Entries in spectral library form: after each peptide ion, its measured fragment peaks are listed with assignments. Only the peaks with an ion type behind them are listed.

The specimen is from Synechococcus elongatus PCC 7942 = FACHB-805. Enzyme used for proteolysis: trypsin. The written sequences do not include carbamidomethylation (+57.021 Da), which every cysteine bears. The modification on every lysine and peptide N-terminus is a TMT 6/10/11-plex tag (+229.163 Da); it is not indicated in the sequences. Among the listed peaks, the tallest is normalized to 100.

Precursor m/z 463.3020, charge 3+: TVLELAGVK
672.413 100 b4
376.276 68 y1
532.366 57 y3
543.371 40 b3
230.170 37 cleaved tag
430.287 35 b2
603.403 25 y4
785.497 17 b5
475.344 13 y2
644.418 12 a4
331.218 10 b1
515.377 5 a3
402.292 5 a2
913.555 4 b7
303.223 3 a1
157.134 3 int(LA-CO)
757.503 3 a5
716.489 2 y5
185.129 2 int(LA)
243.134 2 int(LE)
856.534 2 b6
412.276 2 b2-H2O
238.176 2 y2²⁺
371.190 2 int(ELAG)
215.139 1 int(LE-CO)
Match confidence: 0.99